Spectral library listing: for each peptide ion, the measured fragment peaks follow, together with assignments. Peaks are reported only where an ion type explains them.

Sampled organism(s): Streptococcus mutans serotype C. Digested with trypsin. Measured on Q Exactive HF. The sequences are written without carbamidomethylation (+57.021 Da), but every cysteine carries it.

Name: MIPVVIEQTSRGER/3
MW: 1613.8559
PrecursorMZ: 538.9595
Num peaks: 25
169.133 648 internal PV-CO
171.149 23 internal VV-CO
175.119 206 y1
185.165 60 internal VI-CO
197.128 377 internal PV
199.144 21 internal VV
213.159 23 internal VI
217.137 602 a2
245.132 74 b2
296.196 150 internal PVV
361.184 41 y3
417.215 82 y7++
457.584 52 y12+++
481.737 100 y8++
578.807 39 y10-H2O++
579.302 41 y10-NH3++
587.287 23 y5-NH3
587.812 999 y10++
637.345 439 y11++
676.868 56 y12-H2O++
685.872 852 y12++
816.394 55 y7-NH3
945.436 114 y8-NH3
962.458 22 y8
1058.519 56 y9-NH3
Probability: 99%

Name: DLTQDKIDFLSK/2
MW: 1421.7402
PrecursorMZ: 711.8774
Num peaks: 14
120.081 514 F immonium
129.102 999 y1-H2O
130.086 360 y1-NH3
147.112 394 y1
201.123 831 a2
229.117 450 b2
234.145 768 y2
330.164 119 b3
494.292 270 y4
597.819 263 y10++
609.321 115 y5
722.405 115 y6
965.515 278 y8
1194.623 132 y10
Probability: 99%